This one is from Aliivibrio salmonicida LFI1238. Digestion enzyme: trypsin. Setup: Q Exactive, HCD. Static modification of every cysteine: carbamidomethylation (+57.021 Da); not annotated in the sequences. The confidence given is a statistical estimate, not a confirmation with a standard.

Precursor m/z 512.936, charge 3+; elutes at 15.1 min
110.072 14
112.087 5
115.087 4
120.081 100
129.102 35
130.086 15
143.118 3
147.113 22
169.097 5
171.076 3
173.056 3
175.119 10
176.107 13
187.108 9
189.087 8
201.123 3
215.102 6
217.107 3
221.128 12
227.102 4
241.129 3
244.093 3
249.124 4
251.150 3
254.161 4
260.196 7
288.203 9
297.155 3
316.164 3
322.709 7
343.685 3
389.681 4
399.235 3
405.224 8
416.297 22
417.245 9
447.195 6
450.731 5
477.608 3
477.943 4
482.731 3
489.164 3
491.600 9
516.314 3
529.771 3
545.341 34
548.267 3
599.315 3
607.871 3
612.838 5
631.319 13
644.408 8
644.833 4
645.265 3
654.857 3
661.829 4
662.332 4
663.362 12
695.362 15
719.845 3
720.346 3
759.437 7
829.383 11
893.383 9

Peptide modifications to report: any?
Yes. Modification list: oxidation on M6.

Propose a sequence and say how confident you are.
FTRPEM(ox)DVEIRK
Estimated confidence: probable

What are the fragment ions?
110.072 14 unknown
112.087 5 immonium R-NH3
115.087 4 unknown
120.081 100 immonium F
129.102 35 y1-H2O
130.086 15 y1-NH3
143.118 3 unknown
147.113 22 y1
169.097 5 unknown
171.076 3 unknown
173.056 3 unknown
175.119 10 unknown
176.107 13 unknown
187.108 9 int DV-CO
189.087 8 unknown
201.123 3 unknown
215.102 6 int DV
217.107 3 unknown
221.128 12 a2
227.102 4 int PE
241.129 3 unknown
244.093 3 unknown
249.124 4 b2
251.150 3 unknown
254.161 4 int RP
260.196 7 unknown
288.203 9 unknown
297.155 3 unknown
316.164 3 b5++
322.709 7 y5++
343.685 3 unknown
389.681 4 b6++
399.235 3 int EIR
405.224 8 b3
416.297 22 y3
417.245 9 unknown
447.195 6 b7++
450.731 5 unknown
477.608 3 unknown
477.943 4 unknown
482.731 3 unknown
489.164 3 int PEM(ox)D
491.600 9 prec-CH4SO+++
516.314 3 unknown
529.771 3 unknown
545.341 34 y4
548.267 3 unknown
599.315 3 unknown
607.871 3 unknown
612.838 5 y10-CH4SO++
631.319 13 b5
644.408 8 y5
644.833 4 y10++
645.265 3 unknown
654.857 3 unknown
661.829 4 unknown
662.332 4 unknown
663.362 12 y11-CH4SO++
695.362 15 y11++
719.845 3 unknown
720.346 3 unknown
759.437 7 y6
829.383 11 b7-CH4SO
893.383 9 b7

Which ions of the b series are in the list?
b2, b3, b5, b6 and b7.

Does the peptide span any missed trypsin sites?
1 found, after R11.

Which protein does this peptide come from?
Probable phosphoribulokinase (cfxP, B6EPM5), residues 47 to 58.

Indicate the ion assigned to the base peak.
m/z 120.081 is identified as immonium F, representing the immonium ion of phenylalanine.